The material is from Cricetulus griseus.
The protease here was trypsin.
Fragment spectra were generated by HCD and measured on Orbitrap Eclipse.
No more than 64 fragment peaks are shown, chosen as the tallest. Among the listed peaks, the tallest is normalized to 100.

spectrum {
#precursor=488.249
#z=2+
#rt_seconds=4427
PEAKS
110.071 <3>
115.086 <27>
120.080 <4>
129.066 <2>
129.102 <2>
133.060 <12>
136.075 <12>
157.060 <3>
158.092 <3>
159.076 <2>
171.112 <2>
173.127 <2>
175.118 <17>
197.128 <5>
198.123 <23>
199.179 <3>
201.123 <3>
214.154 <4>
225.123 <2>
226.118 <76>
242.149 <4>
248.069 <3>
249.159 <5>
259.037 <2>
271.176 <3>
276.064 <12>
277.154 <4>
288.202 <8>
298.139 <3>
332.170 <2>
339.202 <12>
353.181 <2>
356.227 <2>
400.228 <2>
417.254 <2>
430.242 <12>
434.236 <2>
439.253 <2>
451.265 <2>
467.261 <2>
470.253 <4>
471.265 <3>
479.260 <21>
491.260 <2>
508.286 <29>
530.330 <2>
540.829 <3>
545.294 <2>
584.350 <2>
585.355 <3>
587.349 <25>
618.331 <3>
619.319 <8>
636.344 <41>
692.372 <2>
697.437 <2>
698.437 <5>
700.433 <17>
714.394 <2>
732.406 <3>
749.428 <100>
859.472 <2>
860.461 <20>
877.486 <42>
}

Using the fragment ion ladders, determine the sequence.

The precursor m/z of 488.249 at charge 2+ translates to a neutral mass of 974.483 Da.

We read the y series from the C-terminus, starting from water plus a proton (19.018):
y1 175.118: +156.100 = R
y2 288.202: +113.084 = L/I
y4 530.330: +242.128 = a gap that may be E + L/I, or K + N (this step gives no order)
y5 587.349: +57.019 = G
y6 700.433: +113.084 = L/I
y7 860.461: +160.028 = C(+57.02)
Whole peptide (MH+) minus the last y ion: 115.03 = D

Result: DC(+57.02)LG<242.128>LR, incomplete where a mass is shown. L stands for leucine or isoleucine, which have the same mass.

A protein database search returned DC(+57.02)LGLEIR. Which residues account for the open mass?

LE weighs 242.127, for the gap of 242.128.
Calculated mass 974.486 Da; observed 974.483 Da.

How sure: very high
Identified fragments:
y1-NH3	158.092
y1	175.118
a2	248.069
y2-NH3	271.176
b2	276.064
y2	288.202
y4	530.330
y5	587.349
y6	700.433
y7	860.461